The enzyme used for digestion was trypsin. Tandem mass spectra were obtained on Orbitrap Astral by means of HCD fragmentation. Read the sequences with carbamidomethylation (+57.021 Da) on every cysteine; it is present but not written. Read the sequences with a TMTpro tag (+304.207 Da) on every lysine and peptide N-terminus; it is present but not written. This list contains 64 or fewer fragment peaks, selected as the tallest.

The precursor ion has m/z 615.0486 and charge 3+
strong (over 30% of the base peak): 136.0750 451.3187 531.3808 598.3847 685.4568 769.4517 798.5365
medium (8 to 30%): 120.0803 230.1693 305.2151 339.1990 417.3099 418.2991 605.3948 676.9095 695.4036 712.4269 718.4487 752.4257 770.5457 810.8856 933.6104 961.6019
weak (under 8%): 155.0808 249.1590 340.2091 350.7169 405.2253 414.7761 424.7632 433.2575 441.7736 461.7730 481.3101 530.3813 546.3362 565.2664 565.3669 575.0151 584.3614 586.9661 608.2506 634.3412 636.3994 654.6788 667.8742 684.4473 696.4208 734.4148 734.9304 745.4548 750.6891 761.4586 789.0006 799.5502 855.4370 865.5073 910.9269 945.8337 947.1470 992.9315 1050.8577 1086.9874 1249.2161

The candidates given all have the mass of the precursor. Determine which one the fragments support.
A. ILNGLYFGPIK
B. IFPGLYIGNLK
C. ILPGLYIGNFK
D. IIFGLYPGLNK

C, ILPGLYIGNFK. Number of matched b and y ions: 3 for A, 3 for B, 10 for C and 4 for D.

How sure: secure, 99%
Peaks accounted for: 136.0750 -> imm. Y; 798.5365 -> b5; 685.4568 -> b4; 531.3808 -> b2; 451.3187 -> y1; 769.4517 -> y4; 598.3847 -> y2; 418.2991 -> b1; 961.6019 -> b6; 770.5457 -> a5; 712.4269 -> y3; 752.4257 -> y4-NH3; 305.2151 -> whole tag; 933.6104 -> a6; 120.0803 -> imm. F; 695.4036 -> y3-NH3; 441.7736 -> y5^2; 155.0808 -> PG internal; 433.2575 -> y5-NH3^2; 865.5073 -> y5-NH3